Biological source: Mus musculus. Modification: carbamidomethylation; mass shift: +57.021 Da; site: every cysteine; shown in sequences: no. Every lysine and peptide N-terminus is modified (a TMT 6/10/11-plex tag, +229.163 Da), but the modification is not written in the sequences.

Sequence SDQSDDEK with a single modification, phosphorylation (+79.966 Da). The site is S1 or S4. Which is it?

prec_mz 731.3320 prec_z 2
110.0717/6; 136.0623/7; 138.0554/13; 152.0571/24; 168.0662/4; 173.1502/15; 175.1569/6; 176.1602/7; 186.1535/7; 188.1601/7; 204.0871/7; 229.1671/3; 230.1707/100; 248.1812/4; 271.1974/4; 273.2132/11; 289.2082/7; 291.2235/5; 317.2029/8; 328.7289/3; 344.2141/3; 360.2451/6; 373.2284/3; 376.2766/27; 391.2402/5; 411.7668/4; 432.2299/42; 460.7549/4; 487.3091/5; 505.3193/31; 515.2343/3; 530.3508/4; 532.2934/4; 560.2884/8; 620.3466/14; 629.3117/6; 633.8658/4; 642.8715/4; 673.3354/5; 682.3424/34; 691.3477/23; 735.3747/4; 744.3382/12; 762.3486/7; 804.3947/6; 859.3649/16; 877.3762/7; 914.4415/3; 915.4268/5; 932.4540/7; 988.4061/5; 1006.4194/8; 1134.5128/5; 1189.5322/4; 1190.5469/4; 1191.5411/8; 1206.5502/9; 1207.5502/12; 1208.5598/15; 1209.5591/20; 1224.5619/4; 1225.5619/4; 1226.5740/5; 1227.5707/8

The ions b1 at 317.2029, b2 at 432.2299 and b3 at 560.2884 fit S4 and not S1. The modification is assigned to S4: SDQS[Phospho]DDEK.

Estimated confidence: 0.99
Annotation: 376.2766: y1, 505.3193: y2, 620.3466: y3, 735.3747: y4, 317.2029: b1, 432.2299: b2, 560.2884: b3, 487.3091: y2-18, 804.3947: y5-98, 932.4540: y6-98, 629.3117: b4-98, 744.3382: b5-98, 859.3649: b6-98, 988.4061: b7-98, 289.2082: a1, 532.2934: a3, 682.3424: parent-98^2, 230.1707: cleaved tag